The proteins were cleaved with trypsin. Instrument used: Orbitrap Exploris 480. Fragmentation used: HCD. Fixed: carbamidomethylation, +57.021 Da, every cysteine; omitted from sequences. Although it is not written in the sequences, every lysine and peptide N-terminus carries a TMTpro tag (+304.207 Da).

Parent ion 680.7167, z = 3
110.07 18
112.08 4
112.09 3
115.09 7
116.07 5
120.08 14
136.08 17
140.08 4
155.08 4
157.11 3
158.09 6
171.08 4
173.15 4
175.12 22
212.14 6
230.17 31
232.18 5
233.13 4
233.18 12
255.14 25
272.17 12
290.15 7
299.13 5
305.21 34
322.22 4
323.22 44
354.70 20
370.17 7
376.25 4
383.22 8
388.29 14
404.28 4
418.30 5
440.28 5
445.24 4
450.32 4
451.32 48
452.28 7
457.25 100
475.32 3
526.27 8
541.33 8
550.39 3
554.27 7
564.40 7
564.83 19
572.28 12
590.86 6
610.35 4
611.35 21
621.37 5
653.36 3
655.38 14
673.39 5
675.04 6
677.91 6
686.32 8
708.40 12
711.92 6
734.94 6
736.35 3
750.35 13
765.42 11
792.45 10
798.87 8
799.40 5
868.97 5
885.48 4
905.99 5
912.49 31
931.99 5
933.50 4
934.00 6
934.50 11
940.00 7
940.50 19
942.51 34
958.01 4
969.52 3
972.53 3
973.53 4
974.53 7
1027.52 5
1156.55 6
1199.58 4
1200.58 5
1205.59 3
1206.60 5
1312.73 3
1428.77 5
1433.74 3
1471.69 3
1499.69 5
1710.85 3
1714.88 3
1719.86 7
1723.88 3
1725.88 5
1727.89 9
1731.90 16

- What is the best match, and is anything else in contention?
  FKEDLLNN[+0.9840]GQPR
Certainty: firm
Also possible: n/a

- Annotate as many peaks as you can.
  y1 = 175.12, y2 = 272.17, y4 = 457.25, y5 = 572.28, y6 = 686.32, y7 = 799.40, y8 = 912.49, y9 = 1027.52, y10 = 1156.55, b1 = 452.28, b4(2+) = 564.83, b5(2+) = 621.37, b6(2+) = 677.91, b7(2+) = 734.94, b8(2+) = 792.45, y1-18 = 157.11, y1-17 = 158.09, y2-17 = 255.14, precursor-17(3+) = 675.04, imm R-17 = 112.09, imm F = 120.08, tag ion = 305.21

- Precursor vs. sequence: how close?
  -0.7 ppm, based on a calculated m/z of 680.7172.

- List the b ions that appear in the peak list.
  b1, b4, b5, b6, b7 and b8.

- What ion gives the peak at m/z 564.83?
  mz=564.83; ion=b4(2+); description=the first 4 residues (FKED), charge 2+